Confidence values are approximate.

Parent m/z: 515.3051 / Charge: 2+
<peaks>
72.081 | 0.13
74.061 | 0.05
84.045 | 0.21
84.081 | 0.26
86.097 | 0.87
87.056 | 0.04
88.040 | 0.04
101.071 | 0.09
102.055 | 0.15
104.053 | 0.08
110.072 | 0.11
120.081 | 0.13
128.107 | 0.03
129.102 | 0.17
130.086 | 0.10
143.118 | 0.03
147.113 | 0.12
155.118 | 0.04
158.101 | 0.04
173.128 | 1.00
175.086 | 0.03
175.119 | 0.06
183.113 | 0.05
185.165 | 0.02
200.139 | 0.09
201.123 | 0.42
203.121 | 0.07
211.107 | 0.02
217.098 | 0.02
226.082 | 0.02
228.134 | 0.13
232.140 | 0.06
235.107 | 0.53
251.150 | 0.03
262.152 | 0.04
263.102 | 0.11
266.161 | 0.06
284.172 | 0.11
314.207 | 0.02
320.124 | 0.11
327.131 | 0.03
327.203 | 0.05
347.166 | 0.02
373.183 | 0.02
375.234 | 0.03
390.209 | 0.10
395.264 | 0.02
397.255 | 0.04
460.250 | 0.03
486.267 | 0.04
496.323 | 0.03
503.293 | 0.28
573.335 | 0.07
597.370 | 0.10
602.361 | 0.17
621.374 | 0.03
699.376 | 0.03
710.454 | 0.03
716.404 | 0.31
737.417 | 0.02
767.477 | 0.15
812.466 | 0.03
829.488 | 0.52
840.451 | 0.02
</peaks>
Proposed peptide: TVLNVLQSR (99%)
Formula: C44H80N14O14 | Theoretical neutral mass: 1028.5978 Da | Precursor error: -2.1 ppm | Share of listed intensity explained: 60% | Bonds covered: 7 of 8 | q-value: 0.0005 | Source protein: Protein Mis18-alpha (mis18a.S, A0A1L8H569) | Position in protein: 167-175 | Taxon: Xenopus laevis | Order not fixed by the main ion series: T1-V2
Peak assignments:
173.128,a2
86.097,immonium L/I
829.488,y7
201.123,b2
716.404,y6
503.293,y4
84.045,immonium Q-NH3
602.361,y5
72.081,immonium V
228.134,int. LN
390.209,y3
101.071,immonium Q
200.139,int. LN-CO
175.119,y1
74.061,a1
183.113,b2-H2O
327.203,int. VLN
262.152,y2
87.056,immonium N
486.267,y4-NH3
699.376,y6-NH3
812.466,y7-NH3
373.183,y3-NH3
314.207,b3

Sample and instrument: The biological material was derived from Xenopus laevis. For digestion, trypsin was used. Source instrument: Q Exactive Plus.